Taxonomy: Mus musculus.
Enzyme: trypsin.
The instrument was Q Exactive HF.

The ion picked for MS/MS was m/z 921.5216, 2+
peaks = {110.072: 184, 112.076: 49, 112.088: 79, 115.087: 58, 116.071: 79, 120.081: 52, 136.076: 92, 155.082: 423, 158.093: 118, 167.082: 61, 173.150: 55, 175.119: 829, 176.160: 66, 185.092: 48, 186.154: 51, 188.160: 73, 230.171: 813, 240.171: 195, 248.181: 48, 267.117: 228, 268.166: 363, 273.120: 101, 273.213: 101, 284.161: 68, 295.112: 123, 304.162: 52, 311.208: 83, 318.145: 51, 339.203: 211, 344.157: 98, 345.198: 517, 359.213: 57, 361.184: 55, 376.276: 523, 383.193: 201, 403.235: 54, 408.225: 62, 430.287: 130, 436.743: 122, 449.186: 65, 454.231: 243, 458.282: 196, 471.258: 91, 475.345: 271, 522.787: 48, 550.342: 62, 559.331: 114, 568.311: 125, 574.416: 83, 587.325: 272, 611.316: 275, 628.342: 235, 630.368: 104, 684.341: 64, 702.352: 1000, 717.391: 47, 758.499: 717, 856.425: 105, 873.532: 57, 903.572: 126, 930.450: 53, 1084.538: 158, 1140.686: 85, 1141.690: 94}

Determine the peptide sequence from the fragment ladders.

Precursor m/z 921.5216 at 2+ works out to 1841.029 Da neutral mass.

y-ion series, C-terminus onward, starting at 19.018 (water plus a proton):
y1 376.276: +357.258 = K(+229.16)
y2 475.345: +99.069 = V
y3 574.416: +99.071 = V
y5 758.499: +184.083 = possibly P + S
y6 873.532: +115.033 = D
y 1140.686: +267.154 = residues not identified by this step
MH+ minus the last y ion: 701.35 = residues not identified by this step

b series, reading in from the N-terminus, initial value a proton (1.007):
b1 345.198: +344.191 = D with the terminal +229.16
b2 458.282: +113.084 = L/I
b3 587.325: +129.043 = E
b4 702.352: +115.027 = D
b6 856.425: +154.073 = possibly G + P
b8 1084.538: +228.113 = possibly D + L/I, or E + V, or M + P

Across the two ladders, b 856.425 to the complement of y 873.532: 113.09 = L/I

So far the sequence reads [TMT6plex]-DLED<154.073>LD<184.083>VVK[TMT6plex], with masses in place of the unread parts. Mass does not tell L from I, so L stands for either.

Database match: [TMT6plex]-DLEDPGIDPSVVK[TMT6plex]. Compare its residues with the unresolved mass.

Gap 154.073 -> PG (154.074)
Gap 184.083 -> PS (184.085)
Whole peptide: calculated 1841.019 Da, measured 1841.029.

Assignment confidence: very strong
Fragment annotation: {"y1 +K[TMT6plex]": 376.276, "y2 +V": 475.345, "y3 +V": 574.416, "y5 +PS": 758.499, "y6 +D": 873.532, "y9 +PGI": 1140.686, "b1 +[TMT6plex]-D": 345.198, "b2 +L": 458.282, "b3 +E": 587.325, "b4 +D": 702.352, "b6 +PG": 856.425, "b8 +ID": 1084.538, "b4-H2O": 684.341, "a2": 430.287, "a3": 559.331, "int PGI": 268.166, "int PSV": 284.161, "int DPGI": 383.193, "intact tag": 230.171, "y9 iso1": 1141.690}